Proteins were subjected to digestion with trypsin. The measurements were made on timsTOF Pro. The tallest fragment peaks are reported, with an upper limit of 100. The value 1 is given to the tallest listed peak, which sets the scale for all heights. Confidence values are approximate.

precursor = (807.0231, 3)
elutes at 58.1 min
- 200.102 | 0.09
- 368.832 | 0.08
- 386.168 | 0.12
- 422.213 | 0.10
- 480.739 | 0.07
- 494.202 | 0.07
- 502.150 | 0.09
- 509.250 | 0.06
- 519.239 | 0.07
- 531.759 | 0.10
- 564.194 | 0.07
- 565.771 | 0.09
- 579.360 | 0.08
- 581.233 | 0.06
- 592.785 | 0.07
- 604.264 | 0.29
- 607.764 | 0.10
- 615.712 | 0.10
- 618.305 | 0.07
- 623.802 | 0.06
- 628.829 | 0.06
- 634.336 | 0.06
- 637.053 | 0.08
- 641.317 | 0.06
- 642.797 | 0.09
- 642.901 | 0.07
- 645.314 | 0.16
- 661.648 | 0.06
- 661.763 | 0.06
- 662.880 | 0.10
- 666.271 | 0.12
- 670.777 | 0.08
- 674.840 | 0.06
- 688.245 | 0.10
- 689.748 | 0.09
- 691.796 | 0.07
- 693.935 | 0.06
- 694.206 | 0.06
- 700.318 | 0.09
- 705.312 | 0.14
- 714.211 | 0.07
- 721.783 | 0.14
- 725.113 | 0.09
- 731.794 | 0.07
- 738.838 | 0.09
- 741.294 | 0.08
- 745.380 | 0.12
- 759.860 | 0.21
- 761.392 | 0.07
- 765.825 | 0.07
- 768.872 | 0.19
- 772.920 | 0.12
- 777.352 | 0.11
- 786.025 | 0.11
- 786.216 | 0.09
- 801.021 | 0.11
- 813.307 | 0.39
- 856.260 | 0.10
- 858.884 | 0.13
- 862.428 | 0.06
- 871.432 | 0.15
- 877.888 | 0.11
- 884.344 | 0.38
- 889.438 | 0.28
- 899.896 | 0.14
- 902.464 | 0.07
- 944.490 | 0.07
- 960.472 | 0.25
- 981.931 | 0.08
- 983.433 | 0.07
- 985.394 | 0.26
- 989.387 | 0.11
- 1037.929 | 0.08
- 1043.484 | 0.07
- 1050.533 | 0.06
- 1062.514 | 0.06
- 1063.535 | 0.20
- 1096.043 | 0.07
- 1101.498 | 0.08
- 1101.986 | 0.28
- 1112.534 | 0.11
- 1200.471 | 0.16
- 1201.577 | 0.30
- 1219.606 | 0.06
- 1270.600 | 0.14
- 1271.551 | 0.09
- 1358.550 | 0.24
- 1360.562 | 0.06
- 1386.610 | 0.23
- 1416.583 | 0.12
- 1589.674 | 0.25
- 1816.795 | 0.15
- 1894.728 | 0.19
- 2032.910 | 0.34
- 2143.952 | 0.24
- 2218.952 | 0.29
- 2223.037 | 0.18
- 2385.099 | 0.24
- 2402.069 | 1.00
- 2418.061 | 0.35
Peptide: AQGEAFTALATSASQTAM(+15.99)DEM(+15.99)QK
ID confidence: confident, 99%
Other contenders: n/a
Mods: oxidation on M18 and oxidation on M21
Monoisotopic mass: 2418.0679 Da
Precursor mass error: -8.4 ppm
Intensity explained: 32%
Cleavages seen: 14 of 22
Neutral mass: 2418.047 Da
Fragment matches: y3 at 422.21; y5 at 666.27; y6 at 813.31; y7 at 884.34; y8 at 985.39; y10 at 1200.47; y12 at 1358.55; y14++ at 765.83; y18++ at 981.93; b2 at 200.10; b4 at 386.17; b6 at 604.26; b7 at 705.31; b9 at 889.44; b10 at 960.47; b13 at 1219.61; y12-H2O++ at 670.78; y13-NH3++ at 721.78; y17-NH3++ at 899.90; y21-H2O++ at 1101.50; y21-NH3++ at 1101.99; b9-H2O at 871.43; b13-H2O at 1201.58; prec-H2O+++ at 801.02